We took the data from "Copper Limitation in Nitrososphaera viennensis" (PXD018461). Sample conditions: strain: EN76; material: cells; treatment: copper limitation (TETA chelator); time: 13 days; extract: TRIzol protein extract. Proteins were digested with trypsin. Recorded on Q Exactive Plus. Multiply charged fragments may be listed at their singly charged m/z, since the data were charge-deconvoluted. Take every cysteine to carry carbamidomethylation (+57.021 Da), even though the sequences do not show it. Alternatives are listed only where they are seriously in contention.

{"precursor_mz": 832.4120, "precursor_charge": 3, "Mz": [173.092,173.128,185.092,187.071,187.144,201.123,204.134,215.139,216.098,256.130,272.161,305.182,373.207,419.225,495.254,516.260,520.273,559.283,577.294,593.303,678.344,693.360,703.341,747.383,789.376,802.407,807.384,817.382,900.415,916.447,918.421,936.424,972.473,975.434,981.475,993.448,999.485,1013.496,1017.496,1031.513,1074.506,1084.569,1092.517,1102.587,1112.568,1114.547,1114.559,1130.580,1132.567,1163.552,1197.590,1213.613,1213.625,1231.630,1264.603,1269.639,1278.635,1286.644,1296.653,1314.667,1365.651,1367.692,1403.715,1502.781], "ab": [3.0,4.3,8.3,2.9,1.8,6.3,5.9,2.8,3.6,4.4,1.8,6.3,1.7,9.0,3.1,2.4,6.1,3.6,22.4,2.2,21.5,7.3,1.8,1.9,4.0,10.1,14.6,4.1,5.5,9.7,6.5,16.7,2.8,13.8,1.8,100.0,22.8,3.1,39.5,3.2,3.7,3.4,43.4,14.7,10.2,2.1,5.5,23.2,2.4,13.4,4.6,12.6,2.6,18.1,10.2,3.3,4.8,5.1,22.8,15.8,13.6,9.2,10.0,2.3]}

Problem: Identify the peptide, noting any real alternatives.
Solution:
- VTSDRSGVNTLTTAVGEETGTNTGK	99%

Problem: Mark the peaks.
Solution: TA internal at 173.092, a2 at 173.128, GE internal at 187.071, TL-CO internal at 187.144, b2 at 201.123, y2 at 204.134, TL internal at 215.139, NT internal at 216.098, TAV internal at 272.161, y3 at 305.182, TTAV internal at 373.207, y4 at 419.225, y5 at 520.273, b5 at 559.283, y6 at 577.294, y7 at 678.344, b14-H2O²⁺ at 693.360, b7 at 703.341, y8-H2O at 789.376, b8 at 802.407, y8 at 807.384, b9 at 916.447, y9-H2O at 918.421, y9 at 936.424, y10-H2O at 975.434, y10 at 993.448, b10-H2O at 999.485, b10 at 1017.496, y11-H2O at 1074.506, y11 at 1092.517, a11 at 1102.587, b11-H2O at 1112.568, b11 at 1130.580, y12 at 1163.552, b12-H2O at 1213.613, b12 at 1231.630, y13 at 1264.603, b13-H2O at 1314.667, y14 at 1365.651, b14 at 1403.715, b15 at 1502.781

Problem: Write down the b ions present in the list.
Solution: b2, b5, b7, b8, b9, b10, b11, b12, b14 and b15.

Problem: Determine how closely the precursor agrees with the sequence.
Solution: theoretical_mz=832.4122; error=-0.2 ppm.

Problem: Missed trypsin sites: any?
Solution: Missed cleavages: 1; C-terminal to R5.